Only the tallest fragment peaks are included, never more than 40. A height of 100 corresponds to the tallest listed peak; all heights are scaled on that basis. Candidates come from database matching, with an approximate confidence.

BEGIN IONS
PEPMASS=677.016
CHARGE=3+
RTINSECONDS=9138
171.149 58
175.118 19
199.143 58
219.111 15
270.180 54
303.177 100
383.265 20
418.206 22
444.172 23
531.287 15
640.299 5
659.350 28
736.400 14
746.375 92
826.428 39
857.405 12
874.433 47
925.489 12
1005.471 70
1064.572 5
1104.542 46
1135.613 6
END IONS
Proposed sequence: VVAIVDNDVVMQSQLDQR
Confidence: very strong
PTMs: none
Monoisotopic mass: 2028.0310 Da
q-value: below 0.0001
Species: Pseudomonas putida
Stretches of unproven order: V5-D8
Ions assigned:
m/z 171.149: a2
m/z 175.118: y1
m/z 199.143: b2
m/z 270.180: b3
m/z 303.177: y2
m/z 383.265: b4
m/z 418.206: y3
m/z 444.172: internal VDND
m/z 531.287: y4
m/z 659.350: y5
m/z 746.375: y6
m/z 826.428: b8
m/z 857.405: y7-NH3
m/z 874.433: y7
m/z 925.489: b9
m/z 1005.471: y8
m/z 1104.542: y9

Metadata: Source organism: Pseudomonas putida KT2440. The sample: strain: PaW85 (KT2440 isogenic); material: whole cells; genotype: truA deletion; medium: M9 glucose + casamino acids; time: mid-log phase. The protease here was trypsin. The mass spectrometer used for acquisition was LTQ Orbitrap XL.